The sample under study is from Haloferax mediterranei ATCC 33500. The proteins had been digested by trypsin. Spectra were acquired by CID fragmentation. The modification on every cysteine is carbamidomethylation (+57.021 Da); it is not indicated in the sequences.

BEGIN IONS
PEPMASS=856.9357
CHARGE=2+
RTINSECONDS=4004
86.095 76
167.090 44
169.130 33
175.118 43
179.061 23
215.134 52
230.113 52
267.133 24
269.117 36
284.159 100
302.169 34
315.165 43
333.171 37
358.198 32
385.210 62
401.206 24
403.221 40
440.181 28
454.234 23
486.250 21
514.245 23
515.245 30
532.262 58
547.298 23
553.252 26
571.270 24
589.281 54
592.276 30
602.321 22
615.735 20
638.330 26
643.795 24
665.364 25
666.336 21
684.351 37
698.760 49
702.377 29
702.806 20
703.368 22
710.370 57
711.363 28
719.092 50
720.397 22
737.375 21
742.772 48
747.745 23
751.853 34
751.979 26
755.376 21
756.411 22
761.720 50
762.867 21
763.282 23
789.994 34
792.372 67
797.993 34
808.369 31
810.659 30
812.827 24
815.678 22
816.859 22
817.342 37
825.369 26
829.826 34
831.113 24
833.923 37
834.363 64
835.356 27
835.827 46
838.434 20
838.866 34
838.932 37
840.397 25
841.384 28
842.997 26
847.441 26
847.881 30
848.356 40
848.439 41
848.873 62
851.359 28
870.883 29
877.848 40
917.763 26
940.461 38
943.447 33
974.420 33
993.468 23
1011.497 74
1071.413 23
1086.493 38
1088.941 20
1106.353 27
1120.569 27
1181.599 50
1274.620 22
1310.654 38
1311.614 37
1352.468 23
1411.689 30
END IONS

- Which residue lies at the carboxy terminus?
  It is lysine (K).

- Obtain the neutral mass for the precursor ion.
  1711.857 Da, where the mass equals 2 times (m/z − 1.00728).

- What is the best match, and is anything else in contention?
  * STLTQ[+0.9840]GLATEYTLEGK | confident, 99%

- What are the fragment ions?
  y3 = 333.171; y6 = 710.370; y8 = 940.461; y9 = 1011.497; y11 = 1181.599; y12 = 1310.654; y13 = 1411.689; b3 = 302.169; b4 = 403.221; b5 = 532.262; b6 = 589.281; b7 = 702.377; y3-H2O = 315.165; b3-H2O = 284.159; b4-H2O = 385.210; b5-H2O = 514.245; b6-H2O = 571.270; b7-H2O = 684.351; imm L/I = 86.095

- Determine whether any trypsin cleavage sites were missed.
  No missed sites.

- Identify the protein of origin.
  ABC transporter substrate-binding protein (oppA, I3R270), residues 104 to 119.